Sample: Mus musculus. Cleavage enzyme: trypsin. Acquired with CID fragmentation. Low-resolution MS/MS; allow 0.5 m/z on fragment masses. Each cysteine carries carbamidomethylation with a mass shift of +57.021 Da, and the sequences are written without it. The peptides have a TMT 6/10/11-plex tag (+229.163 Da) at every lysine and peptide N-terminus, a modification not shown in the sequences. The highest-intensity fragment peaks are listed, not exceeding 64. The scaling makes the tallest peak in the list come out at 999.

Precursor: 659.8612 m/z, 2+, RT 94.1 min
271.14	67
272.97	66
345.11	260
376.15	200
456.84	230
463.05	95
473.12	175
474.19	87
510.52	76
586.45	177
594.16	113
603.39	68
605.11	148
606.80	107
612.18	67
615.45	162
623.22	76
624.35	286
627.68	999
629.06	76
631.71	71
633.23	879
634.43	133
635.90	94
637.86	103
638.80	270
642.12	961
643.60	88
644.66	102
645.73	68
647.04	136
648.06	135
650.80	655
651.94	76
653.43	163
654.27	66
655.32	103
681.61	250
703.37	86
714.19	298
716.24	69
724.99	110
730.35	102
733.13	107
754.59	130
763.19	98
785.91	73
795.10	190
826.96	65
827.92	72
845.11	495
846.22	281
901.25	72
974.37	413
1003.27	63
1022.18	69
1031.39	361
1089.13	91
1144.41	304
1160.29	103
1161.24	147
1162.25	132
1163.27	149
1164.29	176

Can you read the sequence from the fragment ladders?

Given a precursor m/z of 659.8612 and a charge of 2+, the neutral mass equals 1317.708 Da.

y series, read from the C-terminus, beginning at water plus a proton (19.018):
y? 605.11: +586.09 = a stretch of undetermined residues
y? 733.13: +128.02 = Q
y? 974.37: +241.24 = a gap that may be L/I + Q (this step gives no order)
Last y ion to whole peptide (MH+): 344.35 = D with the terminal +229.16

Take a proton (1.007) as the start and read the b series from the N-terminus:
b1 345.11: +344.10 = D with the terminal +229.16
b2 473.12: +128.01 = Q
b4 714.19: +241.07 = a gap that may be L/I + Q (this step gives no order)
b5 845.11: +130.92 = M
b6 1031.39: +186.28 = W
b7 1144.41: +113.02 = L/I
From: last b ion; to: whole peptide (MH+ - H2O); difference: 156.29 = R

From b 473.12, y 733.13 and the neutral mass: 113.47 = L/I

The peptide DQLQMWIR is the match, with a theoretical mass of 1317.707 Da. The ladders do not distinguish L from I.

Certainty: confident
Peaks accounted for: y2-NH3 (271.14); b1 (345.11); b2 (473.12); y4 (605.11); prec-H2O 2+ (650.80); b4 (714.19); y5-NH3 (716.24); y5 (733.13); b5 (845.11); y7 (974.37); a6 (1003.27); b6 (1031.39); b7 (1144.41)